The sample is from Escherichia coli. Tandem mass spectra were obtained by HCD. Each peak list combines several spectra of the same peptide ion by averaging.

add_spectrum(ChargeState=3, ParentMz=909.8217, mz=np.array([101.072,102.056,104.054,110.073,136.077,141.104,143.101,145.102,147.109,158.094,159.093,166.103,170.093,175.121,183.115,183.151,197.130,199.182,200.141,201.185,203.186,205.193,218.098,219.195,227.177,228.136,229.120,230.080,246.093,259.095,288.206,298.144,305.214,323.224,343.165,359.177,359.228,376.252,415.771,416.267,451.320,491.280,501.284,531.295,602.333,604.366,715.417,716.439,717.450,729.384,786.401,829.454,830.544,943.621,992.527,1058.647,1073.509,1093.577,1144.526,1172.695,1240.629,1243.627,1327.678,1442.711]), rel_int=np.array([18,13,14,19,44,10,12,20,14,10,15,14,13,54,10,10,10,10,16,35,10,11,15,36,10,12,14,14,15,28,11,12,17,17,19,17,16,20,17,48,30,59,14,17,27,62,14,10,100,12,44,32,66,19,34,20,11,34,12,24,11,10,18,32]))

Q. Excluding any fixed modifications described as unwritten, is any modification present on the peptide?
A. Yes, the peptide is modified: an iTRAQ 8-plex tag on the N-terminus.

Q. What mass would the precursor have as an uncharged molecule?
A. 2726.443 Da, i.e. (m/z − 1.00728) × 3.

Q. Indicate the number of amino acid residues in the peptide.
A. The peptide has 21 residues.

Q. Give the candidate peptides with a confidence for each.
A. [+304.2054]-ADILLLDNIDSFTYNLADQLR
Confidence: very high

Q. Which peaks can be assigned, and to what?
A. imm Q at 101.072, imm Y at 136.077, y1-NH3 at 158.094, y1 at 175.121, IL-CO internal at 199.182, NI-CO internal at 200.141, IL internal at 227.177, NI internal at 228.136, DI internal at 229.120, DN internal at 230.080, y2 at 288.206, intact tag at 305.214, LDN internal at 343.165, b1 at 376.252, y3 at 416.267, b2 at 491.280, y4 at 531.295, y5 at 602.333, b3 at 604.366, y6 at 715.417, b4 at 717.450, y7 at 829.454, b5 at 830.544, b6 at 943.621, y8 at 992.527, b7 at 1058.647, y9 at 1093.577, b8 at 1172.695, y10 at 1240.629, y11 at 1327.678, y12 at 1442.711